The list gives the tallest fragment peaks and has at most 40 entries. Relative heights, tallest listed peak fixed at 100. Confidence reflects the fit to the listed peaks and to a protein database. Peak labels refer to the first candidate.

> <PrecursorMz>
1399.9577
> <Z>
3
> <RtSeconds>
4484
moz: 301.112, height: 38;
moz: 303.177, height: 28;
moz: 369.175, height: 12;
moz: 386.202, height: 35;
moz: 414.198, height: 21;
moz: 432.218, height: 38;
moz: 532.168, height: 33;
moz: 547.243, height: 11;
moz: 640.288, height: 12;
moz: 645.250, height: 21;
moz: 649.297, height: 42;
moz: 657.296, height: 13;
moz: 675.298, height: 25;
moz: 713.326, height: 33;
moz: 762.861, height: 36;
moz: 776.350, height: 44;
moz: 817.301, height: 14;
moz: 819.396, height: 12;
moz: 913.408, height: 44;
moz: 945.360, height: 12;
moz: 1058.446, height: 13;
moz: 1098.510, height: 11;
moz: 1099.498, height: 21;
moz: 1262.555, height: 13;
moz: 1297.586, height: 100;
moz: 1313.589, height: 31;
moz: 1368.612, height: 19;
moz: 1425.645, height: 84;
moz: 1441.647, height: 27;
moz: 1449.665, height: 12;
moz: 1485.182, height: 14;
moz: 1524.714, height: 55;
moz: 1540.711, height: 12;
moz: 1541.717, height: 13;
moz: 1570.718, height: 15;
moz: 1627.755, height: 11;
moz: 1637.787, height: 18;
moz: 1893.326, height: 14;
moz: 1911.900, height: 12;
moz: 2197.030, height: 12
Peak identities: 301.112 = b4 | 303.177 = y2 | 386.202 = a5 | 414.198 = b5 | 432.218 = y3 | 532.168 = int PM(ox)D(cam)D | 547.243 = y4 | 645.250 = int PM(ox)D(cam)DI | 649.297 = y11++ | 657.296 = y6-H2O | 675.298 = y6 | 713.326 = y13++ | 762.861 = y14++ | 776.350 = y7 | 819.396 = y15++ | 913.408 = y8 | 945.360 = b9 | 1058.446 = b10 | 1098.510 = y20++ | 1099.498 = y9 | 1297.586 = y11 | 1368.612 = y12 | 1425.645 = y13 | 1524.714 = y14 | 1570.718 = y29++ | 1637.787 = y15
Peptide call: AGGDLPM(ox)D(cam)DIGDATNEEVEGLDC(cam)LIVGAPTWHTGADEQR
Assignment confidence: 20%
Alternative assignments: AGGDLPM(ox)DD(cam)IGDATNEEVEGLDC(cam)LIVGAPTWHTGADEQR, probability 20%
The doubt is over which residue is modified.
Neutral mass: 4196.851 Da

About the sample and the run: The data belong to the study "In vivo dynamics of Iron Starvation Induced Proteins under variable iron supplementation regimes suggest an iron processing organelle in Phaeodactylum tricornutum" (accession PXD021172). Sample from Phaeodactylum tricornutum. Experimental condition: material: cells. Digest: trypsin. Instrument used: Q Exactive Plus.